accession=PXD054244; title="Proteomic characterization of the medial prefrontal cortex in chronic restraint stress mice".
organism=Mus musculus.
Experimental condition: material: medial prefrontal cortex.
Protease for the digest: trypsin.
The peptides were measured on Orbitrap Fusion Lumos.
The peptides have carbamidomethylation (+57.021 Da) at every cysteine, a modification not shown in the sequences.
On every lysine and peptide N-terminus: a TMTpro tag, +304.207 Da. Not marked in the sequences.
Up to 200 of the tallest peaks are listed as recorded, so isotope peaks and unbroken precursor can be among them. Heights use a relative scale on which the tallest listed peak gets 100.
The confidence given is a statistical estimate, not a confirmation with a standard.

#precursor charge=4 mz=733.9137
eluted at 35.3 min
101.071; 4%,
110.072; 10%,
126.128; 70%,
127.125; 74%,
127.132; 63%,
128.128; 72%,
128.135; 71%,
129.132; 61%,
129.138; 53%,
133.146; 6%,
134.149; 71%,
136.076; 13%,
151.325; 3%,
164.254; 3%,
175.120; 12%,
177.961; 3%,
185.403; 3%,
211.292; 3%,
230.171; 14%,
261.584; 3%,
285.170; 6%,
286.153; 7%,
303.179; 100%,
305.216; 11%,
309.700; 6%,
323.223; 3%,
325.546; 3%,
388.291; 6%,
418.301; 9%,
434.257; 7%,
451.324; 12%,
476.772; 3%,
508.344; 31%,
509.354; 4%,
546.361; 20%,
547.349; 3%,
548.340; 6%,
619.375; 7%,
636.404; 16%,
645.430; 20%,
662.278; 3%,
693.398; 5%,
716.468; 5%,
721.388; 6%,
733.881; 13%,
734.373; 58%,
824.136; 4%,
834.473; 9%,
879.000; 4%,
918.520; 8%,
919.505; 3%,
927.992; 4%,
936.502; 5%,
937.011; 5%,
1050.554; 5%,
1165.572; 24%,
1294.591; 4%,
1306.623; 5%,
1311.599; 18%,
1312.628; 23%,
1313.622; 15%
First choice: LQVASDENYKDPTNLQGK 99%
Modifications: only the fixed ones
Calculated monoisotopic mass: 2931.6123 Da
Bonds covered: 10 of 17
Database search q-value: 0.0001
Taxon: Mus musculus
Fragment annotation: 101.07 imm. Q | 126.13 reporter | 127.13 reporter | 127.13 reporter | 128.13 reporter | 128.14 reporter | 129.13 reporter | 129.14 reporter | 133.15 reporter | 134.15 reporter | 136.08 imm. Y | 305.22 tag ion | 418.30 b1 | 451.32 y1 | 508.34 y2 | 546.36 b2 | 619.38 y3-NH3 | 636.40 y3 | 645.43 b3 | 716.47 b4 | 879.00 b10(2+) | 918.52 b6 | 927.99 b11-NH3(2+) | 936.50 b11(2+) | 937.01 b11(2+) iso1